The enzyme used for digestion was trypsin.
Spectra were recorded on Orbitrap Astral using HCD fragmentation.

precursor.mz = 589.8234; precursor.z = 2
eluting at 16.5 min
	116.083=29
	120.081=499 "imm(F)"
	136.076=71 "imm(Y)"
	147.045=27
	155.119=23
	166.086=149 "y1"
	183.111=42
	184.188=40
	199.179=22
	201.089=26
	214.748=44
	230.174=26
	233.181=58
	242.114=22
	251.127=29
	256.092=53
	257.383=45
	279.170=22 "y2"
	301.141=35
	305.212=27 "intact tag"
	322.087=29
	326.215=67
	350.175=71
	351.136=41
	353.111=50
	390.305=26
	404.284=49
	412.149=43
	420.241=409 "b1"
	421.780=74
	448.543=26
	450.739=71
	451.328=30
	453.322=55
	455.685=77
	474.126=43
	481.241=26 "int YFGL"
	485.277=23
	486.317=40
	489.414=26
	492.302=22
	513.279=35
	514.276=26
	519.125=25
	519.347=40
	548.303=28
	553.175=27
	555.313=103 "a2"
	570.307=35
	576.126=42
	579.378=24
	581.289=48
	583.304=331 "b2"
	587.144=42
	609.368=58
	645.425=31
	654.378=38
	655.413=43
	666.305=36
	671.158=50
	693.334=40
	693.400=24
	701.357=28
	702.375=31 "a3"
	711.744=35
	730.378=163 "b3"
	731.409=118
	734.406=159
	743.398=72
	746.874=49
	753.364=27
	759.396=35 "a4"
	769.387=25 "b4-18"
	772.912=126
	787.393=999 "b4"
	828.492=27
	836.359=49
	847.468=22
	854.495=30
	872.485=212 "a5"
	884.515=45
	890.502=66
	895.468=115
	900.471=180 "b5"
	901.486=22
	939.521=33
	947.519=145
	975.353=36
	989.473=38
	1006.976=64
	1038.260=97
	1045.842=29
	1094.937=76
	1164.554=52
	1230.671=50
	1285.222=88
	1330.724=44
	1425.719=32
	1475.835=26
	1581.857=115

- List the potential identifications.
  (tmtpro)-DYFGLLF
Confidence: very high, 98%